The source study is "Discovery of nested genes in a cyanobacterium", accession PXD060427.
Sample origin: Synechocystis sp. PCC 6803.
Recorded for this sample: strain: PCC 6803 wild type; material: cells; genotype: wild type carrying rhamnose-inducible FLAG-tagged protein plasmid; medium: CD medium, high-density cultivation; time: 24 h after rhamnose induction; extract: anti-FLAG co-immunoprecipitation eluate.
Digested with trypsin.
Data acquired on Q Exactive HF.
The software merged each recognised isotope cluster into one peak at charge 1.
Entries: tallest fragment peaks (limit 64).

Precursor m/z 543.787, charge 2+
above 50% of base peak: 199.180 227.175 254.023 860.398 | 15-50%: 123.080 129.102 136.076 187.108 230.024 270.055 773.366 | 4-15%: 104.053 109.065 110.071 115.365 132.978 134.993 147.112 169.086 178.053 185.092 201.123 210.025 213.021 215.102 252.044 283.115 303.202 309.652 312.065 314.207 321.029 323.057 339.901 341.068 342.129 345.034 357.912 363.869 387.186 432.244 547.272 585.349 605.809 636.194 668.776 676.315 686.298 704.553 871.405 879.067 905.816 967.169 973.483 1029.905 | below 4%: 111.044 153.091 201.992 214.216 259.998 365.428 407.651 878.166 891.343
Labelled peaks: y1-H2O (129.102), y1 (147.112), a2 (199.180), b2 (227.175), y3 (303.202), b3 (314.207), int(PED) (342.129), y7^2 (387.186), y4 (432.244), y5 (547.272), y6 (676.315), y7 (773.366), y8 (860.398), y9 (973.483)
Leading candidate: LLSPEDEGVK (99%)
PTMs: none; Theoretical neutral mass: 1085.5605 Da; Matched intensity: 41%; Backbone bonds with an ion: 8 of 9; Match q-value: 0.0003; Protein: Serine hydroxymethyltransferase (glyA, P77962); Position in protein: 390-399; Precursor neutral mass: 1085.559 Da